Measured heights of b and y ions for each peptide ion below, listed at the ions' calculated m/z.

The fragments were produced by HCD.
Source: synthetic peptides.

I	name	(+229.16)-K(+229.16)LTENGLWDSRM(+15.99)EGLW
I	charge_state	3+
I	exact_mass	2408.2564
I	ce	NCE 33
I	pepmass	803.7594
Product m/z,I,ion
205.097,0.24,y1
294.218,0.10,b1^2+
318.181,0.05,y2
350.760,0.12,b2^2+
401.284,0.18,b3^2+
465.805,0.27,b4^2+
522.826,0.27,b5^2+
551.337,0.57,b6^2+
587.428,0.06,b1
607.879,0.53,b7^2+
700.512,0.02,b2
700.919,0.13,b8^2+
758.432,1.00,b9^2+
801.560,0.02,b3
801.948,0.06,b10^2+
879.999,0.03,b11^2+
894.414,0.17,y7
930.602,0.03,b4
1009.441,0.05,y8
1018.038,0.01,b13^2+
1044.645,0.03,b5
1046.548,0.04,b14^2+
1101.667,0.04,b6
1103.091,0.04,b15^2+
1195.520,0.05,y9
1214.751,0.04,b7
1515.857,0.01,b9
END

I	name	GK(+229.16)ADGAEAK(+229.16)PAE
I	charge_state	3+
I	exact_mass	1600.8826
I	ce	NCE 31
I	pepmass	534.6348
Product m/z,I,ion
148.060,0.02,y1
219.098,0.05,y2
301.179,0.01,b4^2+
316.150,0.46,y3
329.690,0.02,b5^2+
365.208,0.03,b6^2+
415.287,0.06,b2
429.730,0.02,b7^2+
465.248,0.03,b8^2+
486.324,0.05,b3
601.351,0.09,b4
643.877,1.00,b9^2+
658.372,0.02,b5
673.408,0.09,y4
729.409,0.03,b6
744.445,0.09,y5
858.452,0.01,b7
873.488,0.04,y6
END

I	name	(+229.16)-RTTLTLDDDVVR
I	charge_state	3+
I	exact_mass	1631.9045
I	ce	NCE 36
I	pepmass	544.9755
Product m/z,I,ion
175.119,0.45,y1
193.639,0.05,b1^2+
244.163,0.03,b2^2+
274.187,0.06,y2
294.687,0.05,b3^2+
373.256,0.42,y3
401.753,0.11,b5^2+
458.295,0.10,b6^2+
515.808,0.37,b7^2+
573.322,0.28,b8^2+
603.310,0.32,y5
630.835,1.00,b9^2+
680.370,0.20,b10^2+
718.337,0.39,y6
729.904,0.09,b11^2+
831.421,0.18,y7
932.468,0.14,y8
1260.663,0.04,b9
END

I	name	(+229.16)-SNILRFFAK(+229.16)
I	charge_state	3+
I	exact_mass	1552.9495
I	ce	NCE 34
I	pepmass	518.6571
Product m/z,I,ion
297.694,0.06,y3^2+
317.202,0.14,b1
371.228,0.04,y4^2+
376.276,0.50,y1
407.261,1.00,b5^2+
431.245,0.26,b2
447.313,0.98,y2
449.279,0.10,y5^2+
480.795,0.12,b6^2+
505.821,0.12,y6^2+
544.329,0.96,b3
554.329,0.12,b7^2+
562.363,0.08,y7^2+
589.848,0.14,b8^2+
594.381,0.58,y3
619.385,0.18,y8^2+
657.413,0.48,b4
741.450,0.56,y4
END

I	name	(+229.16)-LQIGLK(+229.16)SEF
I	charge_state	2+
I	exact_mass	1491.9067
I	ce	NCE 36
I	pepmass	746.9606
Product m/z,I,ion
343.254,0.60,b1
471.313,1.00,b2
556.384,0.44,b6^2+
584.397,0.38,b3
599.900,0.16,b7^2+
641.418,0.34,b4
664.421,0.38,b8^2+
739.419,0.37,y4
754.502,0.32,b5
852.503,0.17,y5
909.524,0.92,y6
1022.608,0.49,y7
1150.667,0.56,y8
END

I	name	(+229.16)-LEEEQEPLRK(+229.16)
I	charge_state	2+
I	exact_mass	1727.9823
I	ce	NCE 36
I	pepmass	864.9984
Product m/z,I,ion
343.254,0.42,b1
376.276,0.69,y1
472.297,0.44,b2
500.311,0.16,y6^2+
532.377,0.05,y2
564.832,0.14,y7^2+
601.339,0.31,b3
629.354,0.20,y8^2+
677.364,0.18,b9^2+
693.875,0.08,y9^2+
730.382,0.37,b4
742.514,1.00,y4
858.441,0.29,b5
871.556,0.17,y5
987.483,0.79,b6
999.615,0.33,y6
1084.536,0.03,b7
1128.657,0.29,y7
1197.620,0.10,b8
1257.700,0.33,y8
1353.721,0.19,b9
1386.743,0.35,y9
END

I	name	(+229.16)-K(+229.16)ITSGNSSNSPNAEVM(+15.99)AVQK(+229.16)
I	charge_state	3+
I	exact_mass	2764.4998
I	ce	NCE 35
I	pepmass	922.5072
Product m/z,I,ion
294.218,0.03,b1^2+
350.760,0.04,b2^2+
376.276,0.63,y1
401.284,0.06,b3^2+
411.241,0.01,y5^2+
444.800,0.05,b4^2+
473.310,0.07,b5^2+
504.334,1.00,y2
530.332,0.24,b6^2+
573.848,0.27,b7^2+
587.428,0.31,b1
603.403,0.59,y3
617.364,0.32,b8^2+
666.363,0.12,y10^2+
700.512,0.16,b2
709.879,0.06,y11^2+
717.901,0.84,b10^2+
766.428,0.04,b11^2+
801.560,0.13,b3
821.475,0.33,y5
823.449,0.43,b12^2+
858.968,0.35,b13^2+
888.592,0.09,b4
920.544,0.22,y6
923.489,0.46,b14^2+
945.613,0.08,b5
973.023,0.14,b15^2+
1046.541,0.04,b16^2+
1049.586,0.14,y7
1059.656,0.25,b6
1082.059,0.02,b17^2+
1120.623,0.08,y8
1131.594,0.01,b18^2+
1146.688,0.15,b7
1233.720,0.16,b8
1331.719,0.14,y10
1347.763,0.51,b9
1418.751,0.03,y11
1434.795,0.40,b10
1645.891,0.04,b12
1716.928,0.02,b13
1845.971,0.03,b14
END